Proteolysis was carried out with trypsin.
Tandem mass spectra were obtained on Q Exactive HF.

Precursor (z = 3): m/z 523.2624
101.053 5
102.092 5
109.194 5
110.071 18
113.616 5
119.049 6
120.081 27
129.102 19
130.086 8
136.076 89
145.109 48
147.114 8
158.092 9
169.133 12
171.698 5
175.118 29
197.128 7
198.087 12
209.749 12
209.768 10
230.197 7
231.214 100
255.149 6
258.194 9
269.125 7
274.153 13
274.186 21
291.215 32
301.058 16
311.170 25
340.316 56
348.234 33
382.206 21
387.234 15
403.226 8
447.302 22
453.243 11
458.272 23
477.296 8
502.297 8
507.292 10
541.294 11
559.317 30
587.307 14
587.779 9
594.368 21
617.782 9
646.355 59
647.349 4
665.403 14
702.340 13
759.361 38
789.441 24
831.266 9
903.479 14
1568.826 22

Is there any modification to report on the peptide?
Yes, as follows: an iTRAQ 4-plex tag on the N-terminus.

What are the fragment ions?
- y1, 175.118
- y2, 274.186
- y3, 403.226
- y4, 502.297
- y5, 559.317
- y6, 646.355
- b1, 274.153
- b2, 387.234
- b3, 458.272
- b4, 587.307
- b5, 702.340
- b6, 759.361
- y1-17, 158.092
- imm Y, 136.076
- tag ion, 145.109

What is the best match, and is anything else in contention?
[iTRAQ4plex]-ELAEDGYSGVEVR
Confidence: very high, 99%